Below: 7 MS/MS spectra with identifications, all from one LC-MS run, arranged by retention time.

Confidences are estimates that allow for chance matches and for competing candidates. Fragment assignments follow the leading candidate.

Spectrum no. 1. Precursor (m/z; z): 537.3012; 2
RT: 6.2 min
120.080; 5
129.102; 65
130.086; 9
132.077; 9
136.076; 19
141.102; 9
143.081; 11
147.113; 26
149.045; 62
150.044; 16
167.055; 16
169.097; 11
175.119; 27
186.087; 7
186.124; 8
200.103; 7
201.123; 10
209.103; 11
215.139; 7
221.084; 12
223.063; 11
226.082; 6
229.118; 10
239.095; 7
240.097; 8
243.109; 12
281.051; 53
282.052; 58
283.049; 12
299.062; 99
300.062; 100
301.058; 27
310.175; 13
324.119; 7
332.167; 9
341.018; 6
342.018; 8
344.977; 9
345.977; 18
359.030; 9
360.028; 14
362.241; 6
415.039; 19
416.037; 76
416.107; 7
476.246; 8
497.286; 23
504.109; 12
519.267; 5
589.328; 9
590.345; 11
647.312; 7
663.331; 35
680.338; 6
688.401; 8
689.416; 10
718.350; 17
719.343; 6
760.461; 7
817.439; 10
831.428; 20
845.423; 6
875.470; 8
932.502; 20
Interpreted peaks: y1-H2O at 129.102, y1 at 147.113, y8 at 817.439, y1-NH3 at 130.086, y6 at 589.328, y7 at 688.401, y5 at 476.246
Sequence: AGKEVLGNASK, 0.90
Chemical formula: C45H80N14O16; Share of listed intensity explained: 11%; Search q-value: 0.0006

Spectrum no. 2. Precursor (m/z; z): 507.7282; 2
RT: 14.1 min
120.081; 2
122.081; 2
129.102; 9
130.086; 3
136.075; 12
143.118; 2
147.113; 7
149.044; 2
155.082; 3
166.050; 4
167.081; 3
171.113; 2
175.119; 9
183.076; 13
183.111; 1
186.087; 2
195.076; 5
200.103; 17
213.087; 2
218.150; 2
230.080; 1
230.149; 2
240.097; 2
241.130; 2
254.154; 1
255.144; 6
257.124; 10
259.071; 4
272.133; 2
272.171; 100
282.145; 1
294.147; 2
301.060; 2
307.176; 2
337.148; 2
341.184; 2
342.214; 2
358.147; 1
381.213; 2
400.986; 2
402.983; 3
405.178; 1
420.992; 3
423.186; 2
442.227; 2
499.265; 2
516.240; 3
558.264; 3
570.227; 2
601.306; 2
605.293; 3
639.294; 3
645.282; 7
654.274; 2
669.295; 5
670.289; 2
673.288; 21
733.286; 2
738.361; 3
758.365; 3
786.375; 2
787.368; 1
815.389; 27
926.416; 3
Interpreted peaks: Y immonium at 136.075, y1-H2O at 129.102, y1 at 147.113, b2-H2O at 259.071, y6 at 738.361, y5 at 639.294, y1-NH3 at 130.086, y2 at 218.150, b2-CH4SO at 213.087, y3 at 381.213
Sequence: EM(ox)VEEYAK, 0.90
Chemical formula: C43H67N9O17S; Share of listed intensity explained: 13%; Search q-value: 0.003
Probable second peptide in the scan: TREGNDLYM(ox)EM(ox)K, 3+, precursor 506.89. Ions: y2 at 294.147, b5 at 558.264, y4 at 570.227, b6 at 673.288, y5 at 733.286, b7 at 786.375

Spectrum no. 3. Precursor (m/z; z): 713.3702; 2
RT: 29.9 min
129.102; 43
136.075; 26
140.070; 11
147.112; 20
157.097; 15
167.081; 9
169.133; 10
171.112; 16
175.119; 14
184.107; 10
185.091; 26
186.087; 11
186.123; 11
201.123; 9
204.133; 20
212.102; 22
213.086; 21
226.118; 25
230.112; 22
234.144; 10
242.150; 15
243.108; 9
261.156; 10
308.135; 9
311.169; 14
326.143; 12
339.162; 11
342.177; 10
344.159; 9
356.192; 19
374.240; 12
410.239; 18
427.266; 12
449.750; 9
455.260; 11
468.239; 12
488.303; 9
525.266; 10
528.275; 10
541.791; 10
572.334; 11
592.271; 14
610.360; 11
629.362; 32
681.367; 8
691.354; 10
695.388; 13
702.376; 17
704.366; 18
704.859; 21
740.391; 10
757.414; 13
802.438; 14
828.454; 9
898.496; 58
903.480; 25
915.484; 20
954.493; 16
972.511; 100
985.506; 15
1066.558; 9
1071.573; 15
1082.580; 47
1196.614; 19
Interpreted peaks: y8 at 898.496, y10 at 1082.580, y1-H2O at 129.102, b2 at 230.112, b2-H2O at 212.102, b2-NH3 at 213.086, precursor-NH3^2 at 704.859, y1 at 147.112, y11 at 1196.614, precursor-H2O^2 at 704.366, y6 at 702.376, y3 at 374.240, y4-H2O at 427.266, b3-H2O at 326.143, y10^2 at 541.791, int. PVEQA at 525.266, y2 at 261.156, y8^2 at 449.750, b3 at 344.159
Sequence: QTNPSPVEQALNK, 0.99
Chemical formula: C60H100N18O22; Share of listed intensity explained: 35%; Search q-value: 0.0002
Probable second peptide in the scan: LGANVGSAQGPTGLGK, 2+, precursor 713.89. Ions: b2 at 171.112, y2 at 204.133, b3 at 242.150, b4 at 356.192, b5 at 455.260, y6 at 572.334, y7 at 629.362, y8 at 757.414, y9 at 828.454, y10 at 915.484, y11 at 972.511, y12 at 1071.573

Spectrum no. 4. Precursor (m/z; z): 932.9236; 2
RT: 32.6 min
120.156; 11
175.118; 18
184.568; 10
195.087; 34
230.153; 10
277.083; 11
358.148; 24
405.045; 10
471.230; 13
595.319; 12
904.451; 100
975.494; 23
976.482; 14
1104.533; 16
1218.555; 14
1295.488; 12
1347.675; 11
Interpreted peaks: y8 at 904.451, y9 at 975.494, y1 at 175.118, y10 at 1104.533, y11 at 1218.555, y5 at 595.319, b2 at 277.083
Sequence: EM(ox)LEQNEAPPDAVSYR, 0.90
Chemical formula: C78H121N21O30S; Share of listed intensity explained: 57%; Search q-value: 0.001

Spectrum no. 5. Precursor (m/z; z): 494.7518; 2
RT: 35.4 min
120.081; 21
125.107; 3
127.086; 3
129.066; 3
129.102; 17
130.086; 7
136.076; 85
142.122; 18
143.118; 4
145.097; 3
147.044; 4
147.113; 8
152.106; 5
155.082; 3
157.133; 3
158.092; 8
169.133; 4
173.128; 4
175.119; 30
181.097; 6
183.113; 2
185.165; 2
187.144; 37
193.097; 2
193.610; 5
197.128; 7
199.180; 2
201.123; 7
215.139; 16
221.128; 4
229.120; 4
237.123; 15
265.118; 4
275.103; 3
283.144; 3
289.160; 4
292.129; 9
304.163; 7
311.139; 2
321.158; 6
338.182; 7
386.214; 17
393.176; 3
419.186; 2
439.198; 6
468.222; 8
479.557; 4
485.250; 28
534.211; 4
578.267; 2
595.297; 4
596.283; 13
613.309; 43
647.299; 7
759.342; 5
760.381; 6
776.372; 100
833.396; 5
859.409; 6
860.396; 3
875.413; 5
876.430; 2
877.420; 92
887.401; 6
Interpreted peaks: y1 at 175.119, y1-NH3 at 158.092, a2 at 201.123, y2 at 304.163, y5 at 647.299, y6 at 760.381, y7 at 875.413, y4 at 534.211, b2 at 229.120, y3 at 419.186
Sequence: LDILDDER, 0.90
Chemical formula: C41H69N11O17; Share of listed intensity explained: 11%; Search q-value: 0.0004

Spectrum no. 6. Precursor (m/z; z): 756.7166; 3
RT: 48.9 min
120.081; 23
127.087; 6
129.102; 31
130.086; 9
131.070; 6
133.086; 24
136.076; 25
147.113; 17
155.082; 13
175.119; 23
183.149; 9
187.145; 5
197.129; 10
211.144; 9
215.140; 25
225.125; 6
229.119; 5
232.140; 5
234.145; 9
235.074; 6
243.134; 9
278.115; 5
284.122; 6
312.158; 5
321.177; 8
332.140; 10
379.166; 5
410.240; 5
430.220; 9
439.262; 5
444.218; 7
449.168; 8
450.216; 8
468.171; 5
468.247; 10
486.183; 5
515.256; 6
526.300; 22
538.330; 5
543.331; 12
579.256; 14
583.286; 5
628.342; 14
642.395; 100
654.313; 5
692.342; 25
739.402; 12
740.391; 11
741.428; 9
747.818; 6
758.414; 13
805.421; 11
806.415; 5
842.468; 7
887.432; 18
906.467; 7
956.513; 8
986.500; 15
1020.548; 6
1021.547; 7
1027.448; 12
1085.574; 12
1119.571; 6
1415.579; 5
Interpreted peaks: y6 at 692.342, Y immonium at 136.076, y1 at 175.119, b8 at 887.432, b9 at 986.500, y6-CH4SO at 628.342, y5 at 579.256, b10 at 1085.574, y7 at 805.421, y7-CH4SO at 741.428, y9-CH4SO at 956.513, b4 at 449.168, y4 at 450.216, b8^2 at 444.218, y8 at 906.467, y8-CH4SO at 842.468, b2 at 235.074, y5-CH4SO at 515.256, int. PNVV at 410.240, y10-H2O^2 at 583.286, y2 at 232.140
Sequence: SM(ox)DVKPNVVVYNTLLEAM(ox)GR, 0.99
Chemical formula: C97H162N26O32S2; Share of listed intensity explained: 32%; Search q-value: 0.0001

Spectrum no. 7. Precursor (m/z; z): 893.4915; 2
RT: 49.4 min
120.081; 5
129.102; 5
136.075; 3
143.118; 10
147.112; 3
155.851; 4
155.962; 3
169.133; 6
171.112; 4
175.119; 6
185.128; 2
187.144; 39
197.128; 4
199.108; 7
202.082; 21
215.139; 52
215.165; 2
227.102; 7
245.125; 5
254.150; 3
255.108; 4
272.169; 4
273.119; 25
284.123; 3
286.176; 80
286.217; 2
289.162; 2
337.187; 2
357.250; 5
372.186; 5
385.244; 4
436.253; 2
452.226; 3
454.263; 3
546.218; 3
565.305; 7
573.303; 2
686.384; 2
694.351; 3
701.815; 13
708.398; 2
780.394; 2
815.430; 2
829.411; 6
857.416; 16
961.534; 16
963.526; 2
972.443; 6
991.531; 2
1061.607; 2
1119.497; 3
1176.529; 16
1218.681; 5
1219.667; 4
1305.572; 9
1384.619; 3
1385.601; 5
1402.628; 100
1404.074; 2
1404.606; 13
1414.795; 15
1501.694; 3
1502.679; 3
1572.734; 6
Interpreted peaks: b3 at 273.119, b2 at 202.082, y8 at 961.534, y13 at 1414.795, a3 at 245.125, y1-H2O at 129.102, y11 at 1218.681, b4 at 372.186, b3-H2O at 255.108, y1 at 147.112, Y immonium at 136.075
Sequence: NSAVPVGTVPIYQALEK, 0.90
Chemical formula: C81H132N20O25; Share of listed intensity explained: 18%; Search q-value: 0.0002
Probable second peptide in the scan: TIAVPEGFDYELYNR, 2+, precursor 893.94. Ions: y1 at 175.119, b2 at 215.139, b3 at 286.176, y2 at 289.162, b4 at 385.244, y3 at 452.226, y4 at 565.305, y5 at 694.351, b8 at 815.430, y6 at 857.416, y7 at 972.443, y9 at 1176.529, y10 at 1305.572, y11 at 1402.628, y12 at 1501.694, y13 at 1572.734

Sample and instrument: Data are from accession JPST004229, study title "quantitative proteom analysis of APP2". Organism: Arabidopsis thaliana. The study examines how Rubisco large subunit (RbcL) in Arabidopsis is processed at its N-terminus by chloroplast aminopeptidases (MetAP1C, AMPP2) and the acetyltransferase GNAT7. It asks how disrupting this pathway affects Rubisco assembly, stimulation and stability. This dataset is a quantitative proteome analysis related to AMPP2. Digestion of the proteins employed trypsin. Mass spectrometer Orbitrap Exploris 480, fragmentation HCD.